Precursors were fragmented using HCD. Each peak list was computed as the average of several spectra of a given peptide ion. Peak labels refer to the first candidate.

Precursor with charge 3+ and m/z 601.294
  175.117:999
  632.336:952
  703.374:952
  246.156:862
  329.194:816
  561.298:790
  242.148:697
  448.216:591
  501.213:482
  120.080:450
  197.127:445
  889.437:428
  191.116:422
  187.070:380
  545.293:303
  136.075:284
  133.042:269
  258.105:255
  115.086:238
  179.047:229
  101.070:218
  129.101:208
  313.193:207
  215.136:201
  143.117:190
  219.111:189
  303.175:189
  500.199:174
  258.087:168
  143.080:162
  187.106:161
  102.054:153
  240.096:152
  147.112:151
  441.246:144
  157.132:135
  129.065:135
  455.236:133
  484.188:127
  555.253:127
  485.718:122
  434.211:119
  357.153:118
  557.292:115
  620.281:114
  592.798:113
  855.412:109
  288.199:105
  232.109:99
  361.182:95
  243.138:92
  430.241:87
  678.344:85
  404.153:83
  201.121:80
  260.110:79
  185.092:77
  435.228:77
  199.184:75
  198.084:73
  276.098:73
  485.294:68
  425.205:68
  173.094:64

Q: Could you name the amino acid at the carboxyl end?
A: Arginine, written R.

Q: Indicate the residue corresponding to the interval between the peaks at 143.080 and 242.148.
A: A gap of 99.068 fits valine (V), residue mass 99.068.

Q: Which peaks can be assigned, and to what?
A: 175.12 -> y1, 246.16 -> y2, 361.18 -> y3, 448.22 -> y4, 561.30 -> y5, 632.34 -> y6, 703.37 -> y7, 889.44 -> y9, 143.08 -> b2, 242.15 -> b3, 441.25 -> b5, 115.09 -> a2, 187.07 -> GE internal, 201.12 -> LS internal, 240.10 -> EQ-H2O internal, 258.11 -> EQ internal, 101.07 -> Imm-Q, 102.05 -> Imm-E

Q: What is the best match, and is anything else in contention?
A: AAVAQSEQQGEAALSDAR
Estimated confidence: very high
Close rivals: none in contention

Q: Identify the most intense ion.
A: The ion y1 gives the peak at m/z 175.117; it corresponds to the last residue (R), charge 1+.